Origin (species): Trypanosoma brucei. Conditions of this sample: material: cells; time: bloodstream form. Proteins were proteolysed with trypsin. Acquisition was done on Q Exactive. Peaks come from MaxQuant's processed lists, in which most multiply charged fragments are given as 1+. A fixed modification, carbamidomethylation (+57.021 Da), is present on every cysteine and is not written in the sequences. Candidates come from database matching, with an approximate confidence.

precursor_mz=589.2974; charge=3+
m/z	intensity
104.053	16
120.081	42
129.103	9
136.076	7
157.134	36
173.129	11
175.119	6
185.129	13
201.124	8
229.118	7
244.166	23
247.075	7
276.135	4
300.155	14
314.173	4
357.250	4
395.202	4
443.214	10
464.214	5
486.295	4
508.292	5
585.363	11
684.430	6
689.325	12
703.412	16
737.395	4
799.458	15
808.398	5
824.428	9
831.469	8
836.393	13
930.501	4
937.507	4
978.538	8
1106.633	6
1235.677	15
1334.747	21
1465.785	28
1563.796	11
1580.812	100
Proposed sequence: DGKYPAGFMDVVEIPK [99%]
Monoisotopic mass: 1764.8757 Da
Mass error: -3.0 ppm
Matched intensity: 37%
Backbone bonds with an ion: 9 of 15
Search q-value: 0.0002
Protein's organism: Trypanosoma brucei
Order not fixed by the main ion series: D1-Y4, P5-G7, P15-K16
What each peak is:
104.053	16	imm M
120.081	42	imm F
129.103	9	y1-18
136.076	7	imm Y
157.134	36	none
173.129	11	none
175.119	6	none
185.129	13	none
201.124	8	none
229.118	7	none
244.166	23	y2
247.075	7	none
276.135	4	internal AGF
300.155	14	none
314.173	4	internal DVV
357.250	4	y3
395.202	4	none
443.214	10	internal DVVE
464.214	5	b4
486.295	4	y4
508.292	5	none
585.363	11	y5
684.430	6	y6
689.325	12	b7
703.412	16	none
737.395	4	none
799.458	15	y7
808.398	5	a8
824.428	9	none
831.469	8	none
836.393	13	b8
930.501	4	y8
937.507	4	none
978.538	8	none
1106.633	6	none
1235.677	15	none
1334.747	21	none
1465.785	28	none
1563.796	11	none
1580.812	100	none